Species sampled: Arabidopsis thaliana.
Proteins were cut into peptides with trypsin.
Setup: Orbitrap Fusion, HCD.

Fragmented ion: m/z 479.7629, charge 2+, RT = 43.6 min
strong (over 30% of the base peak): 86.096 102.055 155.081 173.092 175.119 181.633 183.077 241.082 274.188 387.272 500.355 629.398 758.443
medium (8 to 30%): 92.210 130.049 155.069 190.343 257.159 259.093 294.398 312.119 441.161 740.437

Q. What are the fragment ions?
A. 175.119 y1 | 274.188 y2 | 387.272 y3 | 500.355 y4 | 629.398 y5 | 758.443 y6 | 257.159 y2-NH3 | 740.437 y6-H2O | 183.077 b2-H2O | 312.119 b3-H2O | 441.161 b4-H2O | 102.055 a1 | 173.092 a2 | 241.082 internal-EE-H2O | 259.093 internal-EE | 86.096 L/I immonium

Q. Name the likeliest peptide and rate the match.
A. EAEELLVR
ID confidence: 99%
Next best: none

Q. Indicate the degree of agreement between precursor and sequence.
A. m/z (calc) = 479.7638; error = -1.9 ppm.